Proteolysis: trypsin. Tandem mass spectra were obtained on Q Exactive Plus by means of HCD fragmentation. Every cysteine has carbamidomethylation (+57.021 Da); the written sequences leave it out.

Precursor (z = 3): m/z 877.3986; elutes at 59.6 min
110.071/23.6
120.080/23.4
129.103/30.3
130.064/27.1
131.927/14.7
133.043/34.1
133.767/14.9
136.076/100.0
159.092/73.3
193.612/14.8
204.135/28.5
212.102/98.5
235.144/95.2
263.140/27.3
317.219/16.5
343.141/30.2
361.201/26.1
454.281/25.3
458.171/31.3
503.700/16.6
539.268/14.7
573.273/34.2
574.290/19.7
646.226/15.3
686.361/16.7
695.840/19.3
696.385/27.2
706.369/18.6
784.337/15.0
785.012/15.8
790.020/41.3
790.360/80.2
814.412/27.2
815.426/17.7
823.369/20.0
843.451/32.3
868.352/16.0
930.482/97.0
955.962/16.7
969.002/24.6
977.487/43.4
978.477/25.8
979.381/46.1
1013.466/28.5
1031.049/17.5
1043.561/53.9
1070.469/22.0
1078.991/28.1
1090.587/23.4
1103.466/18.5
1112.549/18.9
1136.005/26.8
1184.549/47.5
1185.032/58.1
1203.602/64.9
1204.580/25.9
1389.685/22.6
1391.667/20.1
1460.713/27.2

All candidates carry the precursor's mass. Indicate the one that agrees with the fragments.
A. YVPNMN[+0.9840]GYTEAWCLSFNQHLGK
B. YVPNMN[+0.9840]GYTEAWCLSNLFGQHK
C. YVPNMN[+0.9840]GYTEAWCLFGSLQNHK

A: YVPNMN[+0.9840]GYTEAWCLSFNQHLGK.

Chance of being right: 0.95
Peak identities: 110.07 -> Imm-H; 120.08 -> Imm-F; 129.10 -> y1-H2O; 133.04 -> Imm-C(cam); 136.08 -> Imm-Y; 159.09 -> Imm-W; 204.14 -> y2; 212.10 -> int PN; 235.14 -> a2; 263.14 -> b2; 317.22 -> y3; 454.28 -> y4; 458.17 -> int PNMN[+0.9840]; 696.39 -> y6; 790.02 -> y20+++; 790.36 -> y20+++ isotope; 843.45 -> y7; 930.48 -> y8; 955.96 -> y16++; 1013.47 -> y17++; 1043.56 -> y9; 1070.47 -> y18-NH3++; 1078.99 -> y18++; 1136.01 -> y19++; 1184.55 -> y20++; 1203.60 -> y10; 1389.69 -> y11; 1460.71 -> y12